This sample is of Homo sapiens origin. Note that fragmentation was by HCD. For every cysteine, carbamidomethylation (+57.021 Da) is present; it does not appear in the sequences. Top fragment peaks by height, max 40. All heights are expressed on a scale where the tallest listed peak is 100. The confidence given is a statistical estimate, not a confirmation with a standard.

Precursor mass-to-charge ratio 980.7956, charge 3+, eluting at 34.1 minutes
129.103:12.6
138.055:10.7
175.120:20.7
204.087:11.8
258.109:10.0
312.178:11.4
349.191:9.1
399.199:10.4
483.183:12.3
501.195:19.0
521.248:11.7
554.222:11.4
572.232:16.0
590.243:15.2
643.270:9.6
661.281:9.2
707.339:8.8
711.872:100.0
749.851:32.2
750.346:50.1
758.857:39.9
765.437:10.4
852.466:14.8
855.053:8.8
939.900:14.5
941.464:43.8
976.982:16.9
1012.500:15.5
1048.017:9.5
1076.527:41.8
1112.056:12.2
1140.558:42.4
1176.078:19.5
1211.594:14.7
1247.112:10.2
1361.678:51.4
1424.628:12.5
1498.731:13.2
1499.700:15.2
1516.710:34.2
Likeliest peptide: SSGSEAAAGAGAAAPASQHPATGTGAVQTEAMK, probable, 90%
Mods: none; Elemental formula: C119H194N38O47S; Precursor mass error: -1.0 ppm; Matched intensity: 48%; Bonds covered: 14 of 32; Source protein: Caprin-1 (CAPRIN1, Q14444); Location: 23-55; Precursor neutral mass: 2939.365 Da; Residues whose order the peaks leave open: S1-E5, P15-Q18, P20-V27, Q28-E30, A31-K33
Peaks accounted for: 129.103 y1-18, 349.191 y3, 501.195 b6-18, 521.248 int(PASQH), 572.232 b7-18, 590.243 b7, 643.270 b8-18, 661.281 b8, 707.339 y6, 941.464 y19^2+, 976.982 y20^2+, 1012.500 y21^2+, 1048.017 y22^2+, 1076.527 y23^2+, 1112.056 y24^2+, 1140.558 y25^2+, 1176.078 y26^2+, 1211.594 y27^2+, 1247.112 y28^2+, 1361.678 y14, 1498.731 y15